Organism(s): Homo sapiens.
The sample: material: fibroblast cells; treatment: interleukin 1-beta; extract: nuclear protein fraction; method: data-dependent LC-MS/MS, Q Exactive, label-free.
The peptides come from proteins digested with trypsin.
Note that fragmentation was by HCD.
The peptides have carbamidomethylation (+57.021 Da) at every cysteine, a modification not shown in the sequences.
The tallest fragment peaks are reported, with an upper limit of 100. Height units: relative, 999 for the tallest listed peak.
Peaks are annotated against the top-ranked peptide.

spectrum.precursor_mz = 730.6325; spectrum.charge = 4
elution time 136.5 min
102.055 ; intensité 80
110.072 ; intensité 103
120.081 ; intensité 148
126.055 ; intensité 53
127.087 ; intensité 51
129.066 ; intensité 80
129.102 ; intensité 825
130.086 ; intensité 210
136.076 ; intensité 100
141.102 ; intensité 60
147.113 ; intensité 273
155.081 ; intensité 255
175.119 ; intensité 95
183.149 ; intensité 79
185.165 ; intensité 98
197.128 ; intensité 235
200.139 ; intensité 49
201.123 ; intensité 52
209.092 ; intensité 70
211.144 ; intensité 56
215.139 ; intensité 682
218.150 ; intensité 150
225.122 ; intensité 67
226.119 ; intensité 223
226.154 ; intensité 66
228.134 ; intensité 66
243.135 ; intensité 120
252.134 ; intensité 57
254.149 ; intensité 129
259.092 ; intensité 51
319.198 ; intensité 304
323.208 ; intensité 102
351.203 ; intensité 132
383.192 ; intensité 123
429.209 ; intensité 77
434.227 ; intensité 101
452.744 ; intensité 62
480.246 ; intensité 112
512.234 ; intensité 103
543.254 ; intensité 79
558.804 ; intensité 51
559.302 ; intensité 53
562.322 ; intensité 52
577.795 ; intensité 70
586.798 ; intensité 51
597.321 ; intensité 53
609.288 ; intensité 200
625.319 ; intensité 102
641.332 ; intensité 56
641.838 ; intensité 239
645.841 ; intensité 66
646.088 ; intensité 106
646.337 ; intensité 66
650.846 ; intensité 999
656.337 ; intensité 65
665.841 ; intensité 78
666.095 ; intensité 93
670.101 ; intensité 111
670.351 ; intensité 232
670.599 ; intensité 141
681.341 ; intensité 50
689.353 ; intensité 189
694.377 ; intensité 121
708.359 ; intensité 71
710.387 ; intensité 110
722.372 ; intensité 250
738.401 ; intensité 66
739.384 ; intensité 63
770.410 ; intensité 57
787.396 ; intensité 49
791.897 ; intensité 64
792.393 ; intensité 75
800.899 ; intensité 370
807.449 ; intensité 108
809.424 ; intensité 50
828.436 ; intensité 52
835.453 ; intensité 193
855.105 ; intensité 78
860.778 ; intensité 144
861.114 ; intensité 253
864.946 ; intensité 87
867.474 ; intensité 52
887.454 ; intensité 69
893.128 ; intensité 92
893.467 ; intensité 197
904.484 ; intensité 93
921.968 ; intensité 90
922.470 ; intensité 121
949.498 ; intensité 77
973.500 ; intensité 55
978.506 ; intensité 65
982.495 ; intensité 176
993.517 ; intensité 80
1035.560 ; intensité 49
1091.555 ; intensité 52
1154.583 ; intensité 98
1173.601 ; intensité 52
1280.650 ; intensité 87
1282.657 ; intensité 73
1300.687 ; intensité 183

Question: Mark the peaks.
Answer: y1 +K at 147.113; y2 +A at 218.150; y3 +T at 319.198; y4 +D at 434.227; y5 +K at 562.322; y8 +RGE at 904.484; y8^2+ at 452.744; y12 at 1300.687; y12^2+ at 650.846; y13^2+ +D at 708.359; y15^2+ +GQ at 800.899; y16^2+ +K at 864.946; y17^2+ +N at 921.968; y18^2+ +L at 978.506; y22^3+ at 809.424; y23^3+ +G at 828.436; y24^3+ +P at 860.778; y24^4+ at 645.841; y25^3+ +P at 893.128; y25^4+ at 670.101; b2 +EL at 243.135; b7 at 722.372; y1-H2O at 129.102; y1-NH3 at 130.086; y2-H2O at 200.139; y2-NH3 at 201.123; y8-NH3 at 887.454; y12-H2O^2+ at 641.838; y15-H2O^2+ at 791.897; y15-NH3^2+ at 792.393; b2-H2O at 225.122; b11-H2O at 1173.601; a1 at 102.055; a2 at 215.139; a7 at 694.377; internal PG-CO at 127.087; internal PG at 155.081; internal LP-CO at 183.149; internal LP at 211.144; internal LN at 228.134; internal PPG at 252.134; internal PGV at 254.149; internal EE at 259.092; internal PPGV at 351.203; internal PGVE at 383.192; internal KGQD at 429.209; internal PPGVE at 480.246; internal PGVEE at 512.234; internal PPGVEE at 609.288; internal PGVEEL at 625.319; y24^4+ M+1 at 646.088; y24^4+ M+2 at 646.337; y25^4+ M+1 at 670.351; y25^4+ M+2 at 670.599; y24^3+ M+1 at 861.114; y25^3+ M+1 at 893.467; y17^2+ M+1 at 922.470

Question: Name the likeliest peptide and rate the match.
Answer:
#1 ELPPGVEELLNKGQDPLADRGEKDTAK (prob. 99%)